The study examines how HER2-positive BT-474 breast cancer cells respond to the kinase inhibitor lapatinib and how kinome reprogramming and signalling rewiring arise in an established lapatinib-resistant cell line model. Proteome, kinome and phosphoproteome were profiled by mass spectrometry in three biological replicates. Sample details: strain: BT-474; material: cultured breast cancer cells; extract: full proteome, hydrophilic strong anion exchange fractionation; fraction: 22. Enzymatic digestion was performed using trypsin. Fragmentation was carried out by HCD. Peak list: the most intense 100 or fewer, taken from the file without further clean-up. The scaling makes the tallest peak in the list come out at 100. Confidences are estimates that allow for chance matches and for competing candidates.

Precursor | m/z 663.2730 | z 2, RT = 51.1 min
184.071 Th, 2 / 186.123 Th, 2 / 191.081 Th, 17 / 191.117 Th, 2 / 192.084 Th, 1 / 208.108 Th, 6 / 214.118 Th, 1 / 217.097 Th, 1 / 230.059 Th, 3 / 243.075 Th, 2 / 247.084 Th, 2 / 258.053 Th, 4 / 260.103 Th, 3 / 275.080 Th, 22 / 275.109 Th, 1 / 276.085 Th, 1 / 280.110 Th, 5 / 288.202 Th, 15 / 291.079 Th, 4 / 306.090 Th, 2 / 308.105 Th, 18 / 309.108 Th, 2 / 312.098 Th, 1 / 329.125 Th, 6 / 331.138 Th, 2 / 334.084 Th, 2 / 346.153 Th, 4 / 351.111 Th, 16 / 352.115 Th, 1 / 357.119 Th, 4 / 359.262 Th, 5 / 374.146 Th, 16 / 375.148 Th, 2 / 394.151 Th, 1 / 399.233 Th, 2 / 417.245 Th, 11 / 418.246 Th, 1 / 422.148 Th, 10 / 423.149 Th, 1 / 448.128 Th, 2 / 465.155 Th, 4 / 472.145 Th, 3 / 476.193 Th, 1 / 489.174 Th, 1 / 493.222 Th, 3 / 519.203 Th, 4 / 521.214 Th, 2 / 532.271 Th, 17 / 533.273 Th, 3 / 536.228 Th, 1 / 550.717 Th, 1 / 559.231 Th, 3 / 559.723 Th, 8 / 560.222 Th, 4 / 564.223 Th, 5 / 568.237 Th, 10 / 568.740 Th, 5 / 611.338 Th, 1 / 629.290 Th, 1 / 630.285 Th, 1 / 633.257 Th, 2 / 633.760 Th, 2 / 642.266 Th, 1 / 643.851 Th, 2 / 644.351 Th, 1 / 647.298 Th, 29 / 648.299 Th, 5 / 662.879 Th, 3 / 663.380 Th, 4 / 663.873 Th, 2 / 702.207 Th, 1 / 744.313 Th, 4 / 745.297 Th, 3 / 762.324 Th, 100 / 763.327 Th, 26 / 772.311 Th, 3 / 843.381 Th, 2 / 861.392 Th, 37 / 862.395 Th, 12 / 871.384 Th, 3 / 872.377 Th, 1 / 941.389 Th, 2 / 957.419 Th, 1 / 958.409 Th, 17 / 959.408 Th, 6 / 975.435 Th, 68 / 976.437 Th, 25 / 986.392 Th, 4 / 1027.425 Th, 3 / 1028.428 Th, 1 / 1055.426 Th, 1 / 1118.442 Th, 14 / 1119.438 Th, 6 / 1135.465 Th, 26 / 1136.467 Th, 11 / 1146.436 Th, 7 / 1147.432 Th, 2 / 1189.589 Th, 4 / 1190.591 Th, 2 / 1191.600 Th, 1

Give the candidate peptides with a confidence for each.
[+43.0058]-FC[+57.0215]NVDDDELR
Match confidence: very high

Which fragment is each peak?
186.123 → internal NV-CO
191.081 → b1
192.084 → b1 13C
214.118 → internal NV
247.084 → internal C[+57.0215]N-CO
275.080 → internal C[+57.0215]N
276.085 → internal C[+57.0215]N 13C
288.202 → y2
351.111 → b2
352.115 → b2 13C
374.146 → internal C[+57.0215]NV
375.148 → internal C[+57.0215]NV 13C
399.233 → y3-H2O
417.245 → y3
418.246 → y3 13C
448.128 → b3-NH3
465.155 → b3
489.174 → internal C[+57.0215]NVD
532.271 → y4
533.273 → y4 13C
536.228 → a4
559.231 → y9-H2O(2+)
559.723 → y9-NH3(2+)
560.222 → y9-NH3(2+) 13C
564.223 → b4
568.237 → y9(2+)
568.740 → y9(2+) 13C
629.290 → y5-H2O
647.298 → y5
648.299 → y5 13C
744.313 → y6-H2O
745.297 → y6-NH3
762.324 → y6
763.327 → y6 13C
843.381 → y7-H2O
861.392 → y7
862.395 → y7 13C
957.419 → y8-H2O
958.409 → y8-NH3
959.408 → y8-NH3 13C
975.435 → y8
976.437 → y8 13C
1118.442 → y9-NH3
1119.438 → y9-NH3 13C
1135.465 → y9
1136.467 → y9 13C